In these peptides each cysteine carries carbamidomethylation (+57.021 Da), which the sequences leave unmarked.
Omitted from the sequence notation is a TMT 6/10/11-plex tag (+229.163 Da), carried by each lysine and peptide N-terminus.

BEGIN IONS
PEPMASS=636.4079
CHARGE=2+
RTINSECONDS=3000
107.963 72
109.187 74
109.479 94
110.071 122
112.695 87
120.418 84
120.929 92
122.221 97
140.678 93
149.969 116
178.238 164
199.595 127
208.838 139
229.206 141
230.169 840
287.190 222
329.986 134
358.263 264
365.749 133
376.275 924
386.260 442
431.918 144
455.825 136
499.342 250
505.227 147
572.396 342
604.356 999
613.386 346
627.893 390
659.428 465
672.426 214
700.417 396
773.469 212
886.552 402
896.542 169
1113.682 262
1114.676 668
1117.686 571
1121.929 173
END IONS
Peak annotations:
376.275 → y1
572.396 → y3
659.428 → y4
773.469 → y5
886.552 → y6
287.190 → b1
386.260 → b2
499.342 → b3
613.386 → b4
700.417 → b5
896.542 → b7
358.263 → a2
672.426 → a5
627.893 → precursor-NH3++
230.169 → intact tag
Possible sequences: {"GVLNSPVK": "secure, 99%"}
PTMs: only the fixed ones
Formula: C52[13C]8H104N12[15N]2O15
Precursor mass error: -0.2 ppm
Intensity explained: 55%
Taxon: Felis catus
Precursor neutral mass: 1270.801 Da
Order not fixed by the main ion series: P6-V7

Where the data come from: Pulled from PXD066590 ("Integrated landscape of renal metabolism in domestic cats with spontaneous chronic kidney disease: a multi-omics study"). The sample under study is from Felis catus. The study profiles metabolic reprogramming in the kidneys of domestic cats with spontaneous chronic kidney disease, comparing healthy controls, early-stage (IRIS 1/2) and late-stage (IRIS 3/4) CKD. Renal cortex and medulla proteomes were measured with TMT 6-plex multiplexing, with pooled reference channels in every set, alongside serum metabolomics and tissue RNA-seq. Recorded for this sample: material: kidney cortex. Protease for the digest: trypsin. Spectra were acquired on Orbitrap Fusion Lumos.